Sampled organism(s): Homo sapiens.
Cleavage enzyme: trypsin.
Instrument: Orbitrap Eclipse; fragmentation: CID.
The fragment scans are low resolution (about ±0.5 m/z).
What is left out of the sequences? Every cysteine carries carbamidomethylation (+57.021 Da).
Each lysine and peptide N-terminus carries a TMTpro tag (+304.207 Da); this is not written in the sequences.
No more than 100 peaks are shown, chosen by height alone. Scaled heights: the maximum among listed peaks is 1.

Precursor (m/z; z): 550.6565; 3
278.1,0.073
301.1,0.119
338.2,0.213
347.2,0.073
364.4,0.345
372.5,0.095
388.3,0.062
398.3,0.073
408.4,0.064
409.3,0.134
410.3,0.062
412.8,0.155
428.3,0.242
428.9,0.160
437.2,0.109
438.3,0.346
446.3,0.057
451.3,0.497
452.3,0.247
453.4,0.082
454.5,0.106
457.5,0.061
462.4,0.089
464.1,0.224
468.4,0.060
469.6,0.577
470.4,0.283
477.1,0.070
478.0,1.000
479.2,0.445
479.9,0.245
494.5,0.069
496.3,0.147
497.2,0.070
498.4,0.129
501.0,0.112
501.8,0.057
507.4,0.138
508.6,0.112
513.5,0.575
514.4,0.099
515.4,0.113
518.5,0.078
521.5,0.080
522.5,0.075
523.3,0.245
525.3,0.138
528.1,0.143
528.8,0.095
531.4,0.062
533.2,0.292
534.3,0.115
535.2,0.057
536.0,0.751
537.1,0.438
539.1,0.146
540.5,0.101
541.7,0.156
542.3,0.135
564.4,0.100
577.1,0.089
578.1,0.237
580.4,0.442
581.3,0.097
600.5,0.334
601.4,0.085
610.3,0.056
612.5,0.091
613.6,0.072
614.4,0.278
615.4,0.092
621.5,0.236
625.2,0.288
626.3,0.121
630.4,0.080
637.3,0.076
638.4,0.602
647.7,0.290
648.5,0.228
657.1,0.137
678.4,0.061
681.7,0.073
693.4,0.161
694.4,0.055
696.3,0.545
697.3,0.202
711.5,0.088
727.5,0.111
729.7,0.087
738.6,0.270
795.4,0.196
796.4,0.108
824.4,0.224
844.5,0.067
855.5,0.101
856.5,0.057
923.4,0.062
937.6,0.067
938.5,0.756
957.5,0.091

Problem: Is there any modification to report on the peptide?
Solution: None.

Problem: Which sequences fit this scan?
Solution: PVLLQVAESAYR (confidence 0.99)

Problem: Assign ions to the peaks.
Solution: 338.2 [y2], 409.3 [y3], 496.3 [y4], 625.2 [y5], 696.3 [y6], 795.4 [y7], 398.3 [y7++], 923.4 [y8], 462.4 [y8++], 614.4 [b3], 727.5 [b4], 855.5 [b5], 478.0 [b6++], 513.5 [b7++], 578.1 [b8++], 621.5 [b9++], 657.1 [b10++], 738.6 [b11++], 615.4 [b3 isotope], 626.3 [y5 isotope], 697.3 [y6 isotope], 796.4 [y7 isotope], 856.5 [b5 isotope]